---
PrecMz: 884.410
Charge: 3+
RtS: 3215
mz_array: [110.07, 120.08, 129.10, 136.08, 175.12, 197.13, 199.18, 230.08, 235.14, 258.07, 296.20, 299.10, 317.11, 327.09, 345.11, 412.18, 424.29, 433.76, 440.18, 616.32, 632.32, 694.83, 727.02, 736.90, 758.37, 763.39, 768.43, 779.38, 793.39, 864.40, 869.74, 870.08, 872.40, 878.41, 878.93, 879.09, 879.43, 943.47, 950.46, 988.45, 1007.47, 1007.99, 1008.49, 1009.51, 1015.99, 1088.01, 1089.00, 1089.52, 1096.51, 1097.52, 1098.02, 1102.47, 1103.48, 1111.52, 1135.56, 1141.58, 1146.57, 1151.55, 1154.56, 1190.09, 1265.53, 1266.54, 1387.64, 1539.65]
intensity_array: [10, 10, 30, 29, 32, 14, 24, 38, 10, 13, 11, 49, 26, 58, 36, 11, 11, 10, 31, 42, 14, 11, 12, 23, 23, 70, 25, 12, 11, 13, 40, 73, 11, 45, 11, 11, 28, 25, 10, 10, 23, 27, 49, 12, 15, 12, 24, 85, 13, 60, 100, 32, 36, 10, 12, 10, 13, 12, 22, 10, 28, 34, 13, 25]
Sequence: (carb)-N(deam)DSIYEELQKHDKEDFPASWR
Assignment confidence: highly likely, 90%
Next best: (carb)-NDSIYEELQKHDKEDFPASWR as its M+1 isotope (less likely, 10%)
Either deamidation, or the instrument picked a heavier isotope.
Mods: carbamylation on the N-terminus and deamidation on N1 | Molecular formula: C116H167N31O41 | Matched intensity: 28% | Cleavages seen: 11 of 20 | Source protein: Bis(5'-adenosyl)-triphosphatase (FHIT, P49789) | Position in protein: 110-130 | Order not fixed by the main ion series: N1-D2, S3-I4, E7-Q9, H11-D12, E14-D15, P17-W20
What each peak is, taking the likeliest candidate: imm. H 110.07, imm. F 120.08, imm. Y 136.08, y1 175.12, y5 616.32, y12^2 758.37, y6 763.39, y19^3 793.39, y15^2 943.47, y8 1007.47, y16^2 1007.99, y16^2 13C 1008.49, y17^2 1089.52, y9 1135.56, y11 1387.64

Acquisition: Sample from Homo sapiens. Digestion of the proteins employed trypsin. Method used for fragmentation: HCD.